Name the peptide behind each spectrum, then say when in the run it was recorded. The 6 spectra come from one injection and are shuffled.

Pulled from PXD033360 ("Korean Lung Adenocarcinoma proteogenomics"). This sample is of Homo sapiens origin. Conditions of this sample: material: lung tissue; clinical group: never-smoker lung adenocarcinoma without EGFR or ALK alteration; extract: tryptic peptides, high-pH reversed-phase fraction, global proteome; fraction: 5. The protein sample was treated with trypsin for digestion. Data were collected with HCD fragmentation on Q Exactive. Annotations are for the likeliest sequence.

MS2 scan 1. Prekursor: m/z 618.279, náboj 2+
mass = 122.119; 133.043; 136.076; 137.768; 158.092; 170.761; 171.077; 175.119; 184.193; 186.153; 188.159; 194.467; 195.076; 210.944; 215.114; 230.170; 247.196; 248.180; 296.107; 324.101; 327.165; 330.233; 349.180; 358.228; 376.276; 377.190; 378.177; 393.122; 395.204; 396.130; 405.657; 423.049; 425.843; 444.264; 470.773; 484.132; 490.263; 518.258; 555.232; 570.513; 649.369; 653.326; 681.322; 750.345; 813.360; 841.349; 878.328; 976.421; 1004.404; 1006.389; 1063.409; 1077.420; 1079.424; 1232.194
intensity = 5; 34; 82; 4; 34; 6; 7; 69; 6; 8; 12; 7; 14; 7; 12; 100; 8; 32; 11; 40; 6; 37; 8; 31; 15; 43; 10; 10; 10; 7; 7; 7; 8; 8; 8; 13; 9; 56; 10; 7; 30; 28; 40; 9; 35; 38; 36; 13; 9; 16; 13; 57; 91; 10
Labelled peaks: 133.043 imm. C(cam), 136.076 imm. Y, 158.092 y1-NH3, 175.119 y1, 215.114 y2-NH3, 230.170 whole tag, 296.107 int. C[Carbamidomethyl]Y-CO, 324.101 int. C[Carbamidomethyl]Y, 330.233 a1, 358.228 b1, 377.190 y3-H2O, 378.177 y3-NH3, 395.204 y3, 484.132 int. C[Carbamidomethyl]YC[Carbamidomethyl], 490.263 a2, 518.258 b2, 555.232 y4, 653.326 a3, 681.322 b3, 813.360 a4, 841.349 b4, 878.328 y6, 976.421 a5, 1004.404 b5
Candidate: [TMT6plex]-QC[Carbamidomethyl]YC[Carbamidomethyl]YGR
Assignment confidence: high
RT: 79.4 min

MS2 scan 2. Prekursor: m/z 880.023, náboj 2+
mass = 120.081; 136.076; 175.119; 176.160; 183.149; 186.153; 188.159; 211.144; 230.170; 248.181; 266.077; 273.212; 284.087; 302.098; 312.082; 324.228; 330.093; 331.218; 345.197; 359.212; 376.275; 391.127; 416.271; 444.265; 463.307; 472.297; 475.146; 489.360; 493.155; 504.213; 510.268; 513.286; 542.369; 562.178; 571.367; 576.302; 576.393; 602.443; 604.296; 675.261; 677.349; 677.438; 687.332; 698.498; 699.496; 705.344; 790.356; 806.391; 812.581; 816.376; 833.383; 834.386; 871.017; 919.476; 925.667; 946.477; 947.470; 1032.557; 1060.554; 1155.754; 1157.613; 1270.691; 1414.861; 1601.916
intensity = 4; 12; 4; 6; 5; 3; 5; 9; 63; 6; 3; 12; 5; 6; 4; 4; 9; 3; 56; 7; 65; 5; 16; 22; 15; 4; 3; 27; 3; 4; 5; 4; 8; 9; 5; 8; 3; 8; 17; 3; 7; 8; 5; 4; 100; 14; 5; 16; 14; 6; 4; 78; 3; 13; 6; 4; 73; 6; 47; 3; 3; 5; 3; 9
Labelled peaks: 183.149 int. LP-CO, 211.144 int. LP, 230.170 whole tag, 324.228 int. LLP, 345.197 b1, 376.275 y1, 391.127 int. C[Carbamidomethyl]TE, 416.271 a2, 444.265 b2, 489.360 y2, 504.213 int. C[Carbamidomethyl]TEL, 576.302 a3, 602.443 y3, 604.296 b3, 677.349 a4, 687.332 b4-H2O, 699.496 y4, 705.344 b4, 806.391 a5, 812.581 y5, 816.376 b5-H2O, 834.386 b5, 871.017 precursor-H2O++, 919.476 a6, 925.667 y6, 947.470 b6, 1032.557 a7, 1060.554 b7, 1155.754 y8, 1157.613 b8, 1270.691 b9, 1414.861 y10
Candidate: [TMT6plex]-DVC[Carbamidomethyl]TELLPLIK[TMT6plex]
Assignment confidence: high
RT: 166.5 min

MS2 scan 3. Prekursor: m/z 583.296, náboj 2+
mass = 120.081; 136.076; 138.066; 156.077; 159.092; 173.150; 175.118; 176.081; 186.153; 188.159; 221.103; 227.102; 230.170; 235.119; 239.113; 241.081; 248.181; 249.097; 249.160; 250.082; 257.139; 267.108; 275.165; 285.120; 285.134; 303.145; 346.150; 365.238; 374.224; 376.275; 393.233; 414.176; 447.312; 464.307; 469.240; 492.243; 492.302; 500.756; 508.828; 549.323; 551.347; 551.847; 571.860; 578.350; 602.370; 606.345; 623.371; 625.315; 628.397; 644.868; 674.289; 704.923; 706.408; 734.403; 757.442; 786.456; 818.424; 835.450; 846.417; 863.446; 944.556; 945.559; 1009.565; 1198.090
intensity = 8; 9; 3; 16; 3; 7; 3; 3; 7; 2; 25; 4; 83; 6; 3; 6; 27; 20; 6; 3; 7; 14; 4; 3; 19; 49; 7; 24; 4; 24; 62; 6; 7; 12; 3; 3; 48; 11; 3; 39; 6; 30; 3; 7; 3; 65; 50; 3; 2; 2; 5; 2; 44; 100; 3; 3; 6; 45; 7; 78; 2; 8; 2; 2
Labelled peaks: 120.081 imm. F, 136.076 imm. Y, 230.170 whole tag, 239.113 int. EH-CO, 249.097 int. EH-H2O, 267.108 int. EH, 285.134 y2-H2O, 303.145 y2, 365.238 a1, 393.233 b1, 414.176 y3-H2O, 464.307 a2, 492.243 b7-NH3++, 492.302 b2, 500.756 b7++, 549.323 b3, 578.350 a4, 606.345 b4, 674.289 y6, 706.408 a5, 734.403 b5, 835.450 a6, 846.417 b6-NH3, 863.446 b6
Candidate: [TMT6plex]-YVGGQEHF
Assignment confidence: high
RT: 106.0 min

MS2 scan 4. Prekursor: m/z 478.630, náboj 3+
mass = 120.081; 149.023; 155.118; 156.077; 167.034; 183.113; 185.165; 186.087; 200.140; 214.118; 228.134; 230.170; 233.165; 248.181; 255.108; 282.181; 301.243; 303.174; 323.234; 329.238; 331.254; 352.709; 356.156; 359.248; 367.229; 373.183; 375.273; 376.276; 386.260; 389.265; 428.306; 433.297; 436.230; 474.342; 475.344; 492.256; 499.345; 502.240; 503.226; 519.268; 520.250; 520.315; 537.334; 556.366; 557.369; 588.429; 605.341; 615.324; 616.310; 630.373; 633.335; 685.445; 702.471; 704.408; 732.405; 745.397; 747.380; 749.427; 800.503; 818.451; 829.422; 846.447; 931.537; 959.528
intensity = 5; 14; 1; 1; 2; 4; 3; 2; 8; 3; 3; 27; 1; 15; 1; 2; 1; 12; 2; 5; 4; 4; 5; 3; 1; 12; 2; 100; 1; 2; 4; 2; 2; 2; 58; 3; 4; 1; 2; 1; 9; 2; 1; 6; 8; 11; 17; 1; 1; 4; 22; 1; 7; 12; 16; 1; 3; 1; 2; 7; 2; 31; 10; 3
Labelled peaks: 120.081 imm. F, 200.140 int. NL-CO, 214.118 int. VN, 228.134 int. NL, 230.170 whole tag, 356.156 b3-NH3, 359.248 y1-NH3, 373.183 b3, 376.276 y1, 475.344 y2, 492.256 a4, 502.240 b4-H2O, 503.226 b4-NH3, 520.250 b4, 588.429 y3, 605.341 a5, 615.324 b5-H2O, 616.310 b5-NH3, 633.335 b5, 685.445 y4-NH3, 702.471 y4, 704.408 a6, 732.405 b6, 818.451 a7, 829.422 b7-NH3, 846.447 b7, 931.537 a8, 959.528 b8
Candidate: TDRFLVNLVK[TMT6plex]
Assignment confidence: fairly high
RT: 133.1 min

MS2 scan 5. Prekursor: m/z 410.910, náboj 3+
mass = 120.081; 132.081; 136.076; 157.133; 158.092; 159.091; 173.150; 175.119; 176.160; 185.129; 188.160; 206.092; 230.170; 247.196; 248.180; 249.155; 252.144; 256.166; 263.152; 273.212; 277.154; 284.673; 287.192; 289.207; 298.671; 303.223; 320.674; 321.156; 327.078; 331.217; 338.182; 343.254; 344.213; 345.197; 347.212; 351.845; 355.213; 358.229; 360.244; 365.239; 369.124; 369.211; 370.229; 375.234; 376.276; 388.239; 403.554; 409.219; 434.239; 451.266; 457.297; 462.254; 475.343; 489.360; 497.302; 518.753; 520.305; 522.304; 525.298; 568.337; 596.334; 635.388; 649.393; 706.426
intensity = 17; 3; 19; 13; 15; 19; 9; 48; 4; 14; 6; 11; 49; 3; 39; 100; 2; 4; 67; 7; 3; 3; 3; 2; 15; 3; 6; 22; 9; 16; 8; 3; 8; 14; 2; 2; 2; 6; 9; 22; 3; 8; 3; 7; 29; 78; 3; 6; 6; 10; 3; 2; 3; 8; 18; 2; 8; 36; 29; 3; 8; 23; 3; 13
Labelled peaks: 136.076 imm. Y, 157.133 int. AL-CO, 158.092 y1-NH3, 175.119 y1, 185.129 int. AL, 230.170 whole tag, 256.166 int. ALA, 263.152 b3++, 277.154 int. LY, 298.671 b4++, 303.223 a1, 321.156 y2-NH3, 331.217 b1, 338.182 y2, 355.213 b5++, 360.244 a2, 370.229 b2-H2O, 388.239 b2, 434.239 y3-NH3, 451.266 y3, 497.302 a3, 522.304 y4, 525.298 b3, 568.337 a4, 596.334 b4, 635.388 y5, 706.426 y6
Candidate: [TMT6plex]-TGHALALYR
Assignment confidence: high
RT: 91.1 min

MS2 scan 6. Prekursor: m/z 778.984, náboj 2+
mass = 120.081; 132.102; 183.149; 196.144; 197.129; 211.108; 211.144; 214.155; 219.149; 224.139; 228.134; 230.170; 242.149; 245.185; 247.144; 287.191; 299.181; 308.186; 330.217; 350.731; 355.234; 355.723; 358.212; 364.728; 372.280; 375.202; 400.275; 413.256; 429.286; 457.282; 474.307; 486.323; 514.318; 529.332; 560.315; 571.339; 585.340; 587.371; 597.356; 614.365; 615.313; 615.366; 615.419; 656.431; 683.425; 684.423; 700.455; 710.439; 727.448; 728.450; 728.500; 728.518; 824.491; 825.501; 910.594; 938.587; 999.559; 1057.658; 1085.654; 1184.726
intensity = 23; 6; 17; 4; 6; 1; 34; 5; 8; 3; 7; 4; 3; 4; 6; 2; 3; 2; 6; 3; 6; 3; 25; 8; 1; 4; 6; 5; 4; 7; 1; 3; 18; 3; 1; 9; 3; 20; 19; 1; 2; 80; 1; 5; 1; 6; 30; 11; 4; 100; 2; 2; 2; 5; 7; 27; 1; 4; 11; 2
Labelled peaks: 120.081 imm. F, 132.102 y1, 183.149 int. IP-CO, 211.144 int. IP, 214.155 int. QL-CO, 219.149 int. FV-CO, 228.134 int. LN, 230.170 whole tag, 242.149 int. QL, 245.185 y2, 247.144 int. FV, 287.191 b1, 355.234 y3-H2O, 358.212 int. PLF, 372.280 a2, 375.202 int. FVQ, 400.275 b2, 457.282 int. PLFV, 486.323 a3, 514.318 b3, 585.340 int. PLFVQ, 587.371 a4, 597.356 b4-H2O, 615.366 b4, 700.455 a5, 710.439 b5-H2O, 728.450 b5, 825.501 b6, 910.594 a7, 938.587 b7, 1057.658 a8, 1085.654 b8, 1184.726 b9
Candidate: [TMT6plex]-GLNTIPLFVQLL
Assignment confidence: high
RT: 181.2 min